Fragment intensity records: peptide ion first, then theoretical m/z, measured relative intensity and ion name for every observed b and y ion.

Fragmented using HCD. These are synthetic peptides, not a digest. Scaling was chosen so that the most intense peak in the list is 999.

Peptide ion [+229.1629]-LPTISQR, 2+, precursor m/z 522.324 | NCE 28
* 175.119 : 210 <y1>
* 303.178 : 10 <y2>
* 343.254 : 869 <b1>
* 351.201 : 30 <y6++>
* 390.210 : 20 <y3>
* 503.294 : 10 <y4>
* 541.355 : 100 <b3>
* 654.439 : 190 <b4>
* 701.394 : 999 <y6>
* 741.471 : 100 <b5>
* 869.529 : 100 <b6>

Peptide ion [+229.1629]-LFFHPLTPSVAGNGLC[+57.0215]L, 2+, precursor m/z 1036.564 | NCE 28
* 292.133 : 500 <y2>
* 343.254 : 60 <b1>
* 405.217 : 30 <y3>
* 462.238 : 30 <y4>
* 490.323 : 70 <b2>
* 576.281 : 40 <y5>
* 633.302 : 140 <y6>
* 635.363 : 70 <b9++>
* 637.391 : 180 <b3>
* 684.898 : 120 <b10++>
* 704.340 : 180 <y7>
* 720.416 : 290 <b11++>
* 748.927 : 130 <b12++>
* 774.450 : 799 <b4>
* 803.408 : 40 <y8>
* 805.948 : 340 <b13++>
* 834.459 : 999 <b14++>
* 871.503 : 30 <b5>
* 891.001 : 799 <b15++>
* 971.016 : 440 <b16++>
* 984.587 : 260 <b6>
* 987.493 : 480 <y10>
* 1085.635 : 500 <b7>
* 1088.541 : 90 <y11>
* 1269.719 : 50 <b9>
* 1298.677 : 180 <y13>
* 1368.788 : 140 <b10>
* 1435.736 : 10 <y14>
* 1439.825 : 150 <b11>
* 1496.846 : 40 <b12>
* 1610.889 : 30 <b13>
* 1667.911 : 20 <b14>
* 1780.995 : 40 <b15>

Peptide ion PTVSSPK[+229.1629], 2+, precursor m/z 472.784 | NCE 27
* 199.108 : 480 <b2>
* 298.176 : 230 <b3>
* 376.276 : 170 <y1>
* 385.208 : 160 <b4>
* 560.361 : 420 <y3>
* 647.393 : 999 <y4>
* 746.461 : 529 <y5>
* 847.509 : 120 <y6>

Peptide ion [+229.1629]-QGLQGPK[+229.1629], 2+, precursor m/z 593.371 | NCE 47
* 358.229 : 809 <b1>
* 376.276 : 589 <y1>
* 415.250 : 999 <b2>
* 473.328 : 939 <y2>
* 528.334 : 709 <b3>
* 530.350 : 859 <y3>
* 656.393 : 639 <b4>
* 658.409 : 280 <y4>
* 713.414 : 200 <b5>
* 828.514 : 330 <y6>